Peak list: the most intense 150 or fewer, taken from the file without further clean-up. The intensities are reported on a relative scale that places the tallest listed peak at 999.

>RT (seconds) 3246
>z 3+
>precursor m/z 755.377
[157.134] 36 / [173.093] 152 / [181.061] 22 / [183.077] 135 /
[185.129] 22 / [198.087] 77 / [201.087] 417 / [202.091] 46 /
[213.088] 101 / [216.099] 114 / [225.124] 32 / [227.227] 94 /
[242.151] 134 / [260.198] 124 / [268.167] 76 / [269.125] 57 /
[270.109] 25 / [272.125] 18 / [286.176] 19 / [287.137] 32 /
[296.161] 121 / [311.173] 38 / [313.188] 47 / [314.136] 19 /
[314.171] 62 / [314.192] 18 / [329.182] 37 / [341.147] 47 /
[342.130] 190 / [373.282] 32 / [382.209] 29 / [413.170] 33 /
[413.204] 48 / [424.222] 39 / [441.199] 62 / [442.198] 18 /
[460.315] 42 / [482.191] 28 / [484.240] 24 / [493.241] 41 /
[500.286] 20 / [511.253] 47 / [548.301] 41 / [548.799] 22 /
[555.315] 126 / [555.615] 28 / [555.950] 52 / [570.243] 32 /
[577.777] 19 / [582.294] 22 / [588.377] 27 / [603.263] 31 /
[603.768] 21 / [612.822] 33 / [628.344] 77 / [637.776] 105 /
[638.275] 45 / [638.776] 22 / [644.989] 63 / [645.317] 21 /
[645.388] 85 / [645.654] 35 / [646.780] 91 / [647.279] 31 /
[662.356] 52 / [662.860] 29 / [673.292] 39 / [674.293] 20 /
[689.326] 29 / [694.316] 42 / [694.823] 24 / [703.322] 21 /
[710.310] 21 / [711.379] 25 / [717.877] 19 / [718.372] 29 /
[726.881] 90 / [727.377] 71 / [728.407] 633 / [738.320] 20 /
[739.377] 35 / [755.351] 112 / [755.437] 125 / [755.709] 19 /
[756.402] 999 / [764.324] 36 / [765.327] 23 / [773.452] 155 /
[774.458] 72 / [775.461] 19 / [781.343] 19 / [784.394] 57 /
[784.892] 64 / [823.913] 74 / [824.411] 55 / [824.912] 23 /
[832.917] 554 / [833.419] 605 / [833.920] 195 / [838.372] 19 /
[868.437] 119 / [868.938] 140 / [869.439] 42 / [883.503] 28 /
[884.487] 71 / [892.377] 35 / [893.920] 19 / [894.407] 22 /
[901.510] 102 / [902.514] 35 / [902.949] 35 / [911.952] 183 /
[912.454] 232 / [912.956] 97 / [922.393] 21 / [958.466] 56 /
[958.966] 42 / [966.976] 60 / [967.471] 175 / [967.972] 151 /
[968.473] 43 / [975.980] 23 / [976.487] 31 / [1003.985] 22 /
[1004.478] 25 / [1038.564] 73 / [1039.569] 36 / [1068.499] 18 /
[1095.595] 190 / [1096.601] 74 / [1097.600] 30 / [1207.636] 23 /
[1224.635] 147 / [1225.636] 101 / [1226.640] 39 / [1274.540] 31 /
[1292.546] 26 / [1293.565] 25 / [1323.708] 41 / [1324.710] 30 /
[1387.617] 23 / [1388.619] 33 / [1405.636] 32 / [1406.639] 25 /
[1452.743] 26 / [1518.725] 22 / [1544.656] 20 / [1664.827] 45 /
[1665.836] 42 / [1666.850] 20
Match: EAIQSAPDEVEGHQGAGGASLIK
Probability correct: 99%
PTMs: none
Formula: C95H154N28O36
Protein match: Zinc finger protein 687b (znf687b, F6NSX9)
Taxon: Danio rerio
Neutral mass: 2263.109 Da
Peaks accounted for: {"260.198": "y2", "373.282": "y3", "460.315": "y4", "588.377": "y6", "645.388": "y7", "773.452": "y9", "901.510": "y10", "1038.564": "y11", "1095.595": "y12", "548.301": "y12^2+", "1224.635": "y13", "612.822": "y13^2+", "1323.708": "y14", "662.356": "y14^2+", "1452.743": "y15", "726.881": "y15^2+", "784.394": "y16^2+", "1664.827": "y17", "832.917": "y17^2+", "868.437": "y18^2+", "911.952": "y19^2+", "975.980": "y20^2+", "201.087": "b2", "314.171": "b3", "883.503": "y10-H2O", "884.487": "y10-NH3", "717.877": "y15-H2O^2+", "718.372": "y15-NH3^2+", "823.913": "y17-H2O^2+", "902.949": "y19-H2O^2+", "966.976": "y20-H2O^2+", "967.471": "y20-NH3^2+", "183.077": "b2-H2O", "296.161": "b3-H2O", "424.222": "b4-H2O", "511.253": "b5-H2O", "582.294": "b6-H2O", "894.407": "b19-NH3^2+", "173.093": "a2", "286.176": "a3", "157.134": "AI-CO internal", "185.129": "AI internal", "198.087": "QS-H2O internal", "213.088": "PD internal", "216.099": "QS internal", "242.151": "IQ internal", "269.125": "QSA-H2O internal", "287.137": "QSA internal", "311.173": "IQS-H2O internal", "313.188": "AIQ internal", "329.182": "IQS internal", "342.130": "PDE internal", "413.170": "APDE internal", "441.199": "PDEV internal", "570.243": "PDEVE internal", "202.091": "b2 isotope", "314.192": "AIQ internal isotope", "548.799": "y12^2+ isotope", "662.860": "y14^2+ isotope", "727.377": "y15^2+ isotope", "774.458": "y9 isotope", "775.461": "y9 2nd isotope", "784.892": "y16^2+ isotope", "824.411": "y17-H2O^2+ isotope", "824.912": "y17-H2O^2+ 2nd isotope", "833.419": "y17^2+ isotope", "833.920": "y17^2+ 2nd isotope", "868.938": "y18^2+ isotope", "869.439": "y18^2+ 2nd isotope", "902.514": "y10 isotope", "912.454": "y19^2+ isotope", "912.956": "y19^2+ 2nd isotope", "967.972": "y20-NH3^2+ isotope", "968.473": "y20-NH3^2+ 2nd isotope", "976.487": "y20^2+ isotope", "1039.569": "y11 isotope", "1096.601": "y12 isotope", "1097.600": "y12 2nd isotope", "1225.636": "y13 isotope", "1226.640": "y13 2nd isotope", "1324.710": "y14 isotope", "1665.836": "y17 isotope", "1666.850": "y17 2nd isotope"}

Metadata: The sample derives from Danio rerio. The sample was digested using trypsin. Fragmentation: HCD.